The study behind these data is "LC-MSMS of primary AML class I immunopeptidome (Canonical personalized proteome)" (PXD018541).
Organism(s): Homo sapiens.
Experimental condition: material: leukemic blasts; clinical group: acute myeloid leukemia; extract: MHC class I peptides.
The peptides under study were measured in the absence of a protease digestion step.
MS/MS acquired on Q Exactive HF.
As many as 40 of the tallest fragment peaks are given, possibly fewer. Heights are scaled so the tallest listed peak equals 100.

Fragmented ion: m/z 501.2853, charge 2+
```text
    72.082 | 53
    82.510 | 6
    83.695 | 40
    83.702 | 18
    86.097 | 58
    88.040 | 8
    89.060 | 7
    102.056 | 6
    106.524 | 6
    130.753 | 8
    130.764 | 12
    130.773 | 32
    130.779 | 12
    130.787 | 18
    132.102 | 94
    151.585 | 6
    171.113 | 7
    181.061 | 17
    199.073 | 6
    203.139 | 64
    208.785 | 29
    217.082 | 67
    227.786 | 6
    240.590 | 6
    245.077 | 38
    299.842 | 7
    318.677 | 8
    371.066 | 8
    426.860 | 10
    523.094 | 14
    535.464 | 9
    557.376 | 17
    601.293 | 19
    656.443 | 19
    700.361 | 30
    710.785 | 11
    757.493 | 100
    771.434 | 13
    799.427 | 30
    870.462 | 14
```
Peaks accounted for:
- 132.10: y1
- 203.14: y2
- 557.38: y5
- 656.44: y6
- 757.49: y7
- 245.08: b2
- 601.29: b5
- 700.36: b6
- 799.43: b7
- 870.46: b8
- 88.04: a1
- 217.08: a2
- 771.43: a7
- 171.11: int(VA)
- 72.08: imm(V)
- 86.10: imm(L/I)
- 102.06: imm(E)
Proposed peptide: DETVRVVAL
Match confidence: near certain
Competing matches: none in contention
Calculated mass: 1000.5553 Da
Matched intensity: 68%
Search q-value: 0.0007
From protein: Zyxin (ZYX, Q15942)
Protein positions: 518-526
Precursor neutral mass: 1000.556 Da
Residues the ladder does not order: D1-E2